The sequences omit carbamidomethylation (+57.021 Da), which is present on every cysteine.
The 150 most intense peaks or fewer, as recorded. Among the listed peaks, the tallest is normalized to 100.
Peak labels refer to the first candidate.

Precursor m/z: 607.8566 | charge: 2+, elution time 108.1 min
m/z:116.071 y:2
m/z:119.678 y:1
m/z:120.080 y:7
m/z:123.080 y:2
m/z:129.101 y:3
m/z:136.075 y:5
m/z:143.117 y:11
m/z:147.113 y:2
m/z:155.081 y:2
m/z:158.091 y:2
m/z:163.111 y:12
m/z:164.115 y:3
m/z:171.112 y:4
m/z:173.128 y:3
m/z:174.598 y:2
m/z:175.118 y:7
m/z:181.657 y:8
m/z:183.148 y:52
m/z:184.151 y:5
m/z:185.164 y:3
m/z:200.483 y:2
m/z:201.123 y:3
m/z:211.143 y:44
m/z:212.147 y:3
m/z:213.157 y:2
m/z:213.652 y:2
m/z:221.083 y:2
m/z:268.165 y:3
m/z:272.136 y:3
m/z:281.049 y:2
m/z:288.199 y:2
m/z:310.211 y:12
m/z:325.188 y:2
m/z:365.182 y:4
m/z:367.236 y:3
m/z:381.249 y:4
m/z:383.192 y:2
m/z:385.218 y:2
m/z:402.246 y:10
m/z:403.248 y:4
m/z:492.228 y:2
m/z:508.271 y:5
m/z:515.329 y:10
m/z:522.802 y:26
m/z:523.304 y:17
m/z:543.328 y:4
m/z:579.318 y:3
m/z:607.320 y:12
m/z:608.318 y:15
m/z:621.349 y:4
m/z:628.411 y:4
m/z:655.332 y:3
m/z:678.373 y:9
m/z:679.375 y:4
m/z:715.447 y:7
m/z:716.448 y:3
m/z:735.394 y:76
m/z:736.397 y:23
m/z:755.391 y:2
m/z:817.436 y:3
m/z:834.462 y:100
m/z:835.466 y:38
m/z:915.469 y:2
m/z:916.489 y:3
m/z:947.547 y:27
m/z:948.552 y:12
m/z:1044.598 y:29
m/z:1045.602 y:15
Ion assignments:
ion	m/z
immonium F	120.080
a2	143.117
y1-NH3	158.091
b2	171.112
y1	175.118
internal-PL-CO	183.148
internal-PL-CO M+1	184.151
internal-PL	211.143
internal-PL M+1	212.147
b3	268.165
internal-VPL	310.211
internal-PLVG	367.236
b4	381.249
y3	508.271
y9(2+)	522.802
y9(2+) M+1	523.304
y4	621.349
y5	678.373
y5 M+1	679.375
y6	735.394
y6 M+1	736.397
y7-NH3	817.436
y7	834.462
y7 M+1	835.466
y8	947.547
y8 M+1	948.552
y9	1044.598
y9 M+1	1045.602
Proposed peptides:
1) AVPLVGGLWFR (very high, 99%)
Modifications: none
Theoretical neutral mass: 1213.6972 Da
Intensity explained: 77%
Backbone bonds with an ion: 8 of 10
Source protein: 1-deoxy-D-xylulose-5-phosphate synthase (dxs, P9WNS3)
Residues: 210-220
Observed mass: 1213.699 Da

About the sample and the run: The sample analysed here came from Mycobacterium tuberculosis H37Rv. The digest was prepared with trypsin. For these measurements the instrument was Orbitrap Eclipse.